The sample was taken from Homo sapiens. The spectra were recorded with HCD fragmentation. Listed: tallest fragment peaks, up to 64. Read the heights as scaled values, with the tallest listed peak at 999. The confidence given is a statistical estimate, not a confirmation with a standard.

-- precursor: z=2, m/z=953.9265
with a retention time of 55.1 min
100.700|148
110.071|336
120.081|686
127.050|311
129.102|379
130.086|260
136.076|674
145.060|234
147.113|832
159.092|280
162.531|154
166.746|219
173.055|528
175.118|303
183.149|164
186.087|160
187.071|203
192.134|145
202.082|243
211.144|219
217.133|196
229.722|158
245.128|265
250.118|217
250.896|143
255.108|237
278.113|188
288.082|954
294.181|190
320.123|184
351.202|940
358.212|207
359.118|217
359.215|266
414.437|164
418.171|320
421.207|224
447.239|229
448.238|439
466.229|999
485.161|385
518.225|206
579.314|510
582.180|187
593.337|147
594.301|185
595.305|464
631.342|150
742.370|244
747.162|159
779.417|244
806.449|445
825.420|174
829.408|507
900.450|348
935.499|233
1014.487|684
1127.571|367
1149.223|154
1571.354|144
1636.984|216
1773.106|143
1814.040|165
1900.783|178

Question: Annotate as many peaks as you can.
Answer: 466.229 -> y4; 288.082 -> b3; 351.202 -> y3; 147.113 -> y1; 120.081 -> immonium F; 1014.487 -> y9; 136.076 -> immonium Y; 173.055 -> b2; 579.314 -> y5; 829.408 -> y7; 485.161 -> b6-H2O; 129.102 -> y1-H2O; 1127.571 -> y10; 900.450 -> y8; 130.086 -> y1-NH3; 742.370 -> y6; 202.082 -> internal-SN; 145.060 -> a2; 359.118 -> b4; 250.118 -> internal-NY-CO; 187.071 -> internal-DA; 294.181 -> y2; 278.113 -> internal-NY; 320.123 -> internal-DGF; 186.087 -> internal-NA

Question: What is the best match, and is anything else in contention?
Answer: N(+0.98)GDAGSNYINASYIDGFK
How sure: 0.99

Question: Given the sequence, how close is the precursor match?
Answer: Error in ppm: +0.2 (calculated m/z 953.9263).

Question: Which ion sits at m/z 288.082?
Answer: m/z 288.082 is identified as b3, representing the first 3 residues (NGD), charge 1+.

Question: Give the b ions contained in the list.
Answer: b2, b3 and b4.

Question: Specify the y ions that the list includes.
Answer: y1, y2, y3, y4, y5, y6, y7, y8, y9 and y10.